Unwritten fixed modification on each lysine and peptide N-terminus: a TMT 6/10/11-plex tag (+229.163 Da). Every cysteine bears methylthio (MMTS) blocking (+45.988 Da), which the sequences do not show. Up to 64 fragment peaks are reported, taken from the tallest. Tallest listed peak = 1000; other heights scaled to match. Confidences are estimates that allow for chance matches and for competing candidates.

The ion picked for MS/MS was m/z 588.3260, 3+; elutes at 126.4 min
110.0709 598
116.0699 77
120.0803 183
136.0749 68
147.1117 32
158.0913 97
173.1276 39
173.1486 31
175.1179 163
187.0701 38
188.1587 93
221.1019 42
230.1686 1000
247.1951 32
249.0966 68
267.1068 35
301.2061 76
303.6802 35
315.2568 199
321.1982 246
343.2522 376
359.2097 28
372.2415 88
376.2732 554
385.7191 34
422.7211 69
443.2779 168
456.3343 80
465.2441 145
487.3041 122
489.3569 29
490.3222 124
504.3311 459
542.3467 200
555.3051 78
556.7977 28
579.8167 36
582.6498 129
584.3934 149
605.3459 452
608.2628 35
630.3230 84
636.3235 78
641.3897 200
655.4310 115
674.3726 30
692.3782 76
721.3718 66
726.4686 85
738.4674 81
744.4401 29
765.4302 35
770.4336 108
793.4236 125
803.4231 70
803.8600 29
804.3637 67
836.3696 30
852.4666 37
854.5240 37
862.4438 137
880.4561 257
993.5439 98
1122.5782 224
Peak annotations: imm H 110.0709, imm F 120.0803, cleaved tag 230.1686, int EH-H2O 249.0966, int EH 267.1068, a_1 315.2568, y_3 2+ 321.1982, b_1 343.2522, y_1 376.2732, y_4 2+ 385.7191, y_2-NH3 487.3041, b_2 490.3222, y_2 504.3311, y_8 2+ 579.8167, precursor-NH3 3+ 582.6498, b_3 605.3459, b_9 2+ 630.3230, y_3 641.3897, b_4-H2O 674.3726, b_4 692.3782, a_5 765.4302, y_4 770.4336, b_5 793.4236, a_6 852.4666, b_6-H2O 862.4438, b_6 880.4561, b_7 993.5439, b_8 1122.5782
Matches:
* LFDSTSLEHQK (confidence 0.99)
PTMs: only the fixed ones | Elemental formula: C73[13C]8H129N17[15N]2O24 | Intensity explained: 70% | Bonds covered: 10 of 10 | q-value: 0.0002 | Neutral mass: 1761.956 Da | Residues the ladder does not order: none

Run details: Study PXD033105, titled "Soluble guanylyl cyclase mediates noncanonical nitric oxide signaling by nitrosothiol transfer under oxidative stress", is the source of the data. The study's record names Mus musculus and Rattus norvegicus. The protease here was trypsin. Instrument: Q Exactive HF.